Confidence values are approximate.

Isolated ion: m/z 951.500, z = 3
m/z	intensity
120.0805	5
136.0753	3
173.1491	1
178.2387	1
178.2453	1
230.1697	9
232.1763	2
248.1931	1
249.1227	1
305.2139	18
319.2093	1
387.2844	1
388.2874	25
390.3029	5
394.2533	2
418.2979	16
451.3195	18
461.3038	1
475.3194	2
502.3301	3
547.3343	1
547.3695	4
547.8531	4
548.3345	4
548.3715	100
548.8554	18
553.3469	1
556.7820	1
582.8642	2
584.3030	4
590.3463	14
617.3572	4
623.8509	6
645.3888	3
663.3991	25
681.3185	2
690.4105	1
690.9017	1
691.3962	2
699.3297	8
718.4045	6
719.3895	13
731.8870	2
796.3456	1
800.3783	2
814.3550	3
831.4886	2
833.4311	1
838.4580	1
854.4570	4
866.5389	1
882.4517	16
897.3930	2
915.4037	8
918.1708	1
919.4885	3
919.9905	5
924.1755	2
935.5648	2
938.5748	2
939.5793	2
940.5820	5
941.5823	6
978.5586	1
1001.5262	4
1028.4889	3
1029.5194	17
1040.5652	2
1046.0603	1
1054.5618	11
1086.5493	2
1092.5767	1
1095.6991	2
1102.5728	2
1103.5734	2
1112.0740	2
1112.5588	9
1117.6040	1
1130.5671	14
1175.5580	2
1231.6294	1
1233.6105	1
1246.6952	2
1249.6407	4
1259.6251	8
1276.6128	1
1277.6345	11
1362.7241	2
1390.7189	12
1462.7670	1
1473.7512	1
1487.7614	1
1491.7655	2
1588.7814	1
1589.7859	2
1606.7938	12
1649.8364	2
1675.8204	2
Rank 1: (tmtpro)-IGDEYFTFITDC(triox)K(tmtpro)DPK(tmtpro)
Certainty: 0.90
Not ruled out: none
Modifications: a TMTpro tag on the N-terminus, trioxidation on C12, a TMTpro tag on K13 and a TMTpro tag on K16 | Elemental formula: C110[13C]21H201N21[15N]6O40S | Monoisotopic mass: 2851.4771 Da | Backbone bonds with an ion: 15 of 15 | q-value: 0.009 | Species: Homo sapiens | Precursor neutral mass: 2851.478 Da | Residues the ladder does not order: none
Peak annotations:
mz,ion
451.32,y1 +K(tmtpro)
548.37,y2 +P
663.40,y3 +D
1095.70,y4 +K(tmtpro)
1246.70,y5 +C(triox)
623.85,y5++
1462.77,y7 +TD
731.89,y7++
418.30,b1 +(tmtpro)-I
475.32,b2 +G
590.35,b3 +D
719.39,b4 +E
882.45,b5 +Y
1029.52,b6 +F
1130.57,b7 +T
1277.63,b8 +F
1390.72,b9 +I
1491.77,b10 +T
1606.79,b11 +D
645.39,y3-H2O
1112.56,b7-H2O
1259.63,b8-H2O
1473.75,b10-H2O
1588.78,b11-H2O
1086.55,b13-H2O++
390.30,a1
691.40,a4
854.46,a5
1001.53,a6
1102.57,a7
1249.64,a8
1362.72,a9
249.12,int FT
548.33,int K(tmtpro)D
584.30,int C(triox)K(tmtpro)
699.33,int DC(triox)K(tmtpro)
800.38,int TDC(triox)K(tmtpro)
814.36,int DC(triox)K(tmtpro)D
120.08,imm(F)
136.08,imm(Y)
305.21,whole tag
1103.57,a7 13C
1589.79,b11-H2O 13C

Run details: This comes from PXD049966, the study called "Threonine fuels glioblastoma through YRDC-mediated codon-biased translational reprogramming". The biological source of the sample is Homo sapiens. Experimental condition: strain: GSC456; material: glioblastoma stem cells; health: glioblastoma; fraction: 04. Cleavage enzyme: trypsin. Mass spectrometer: Orbitrap Fusion Lumos. Fragmentation method: HCD.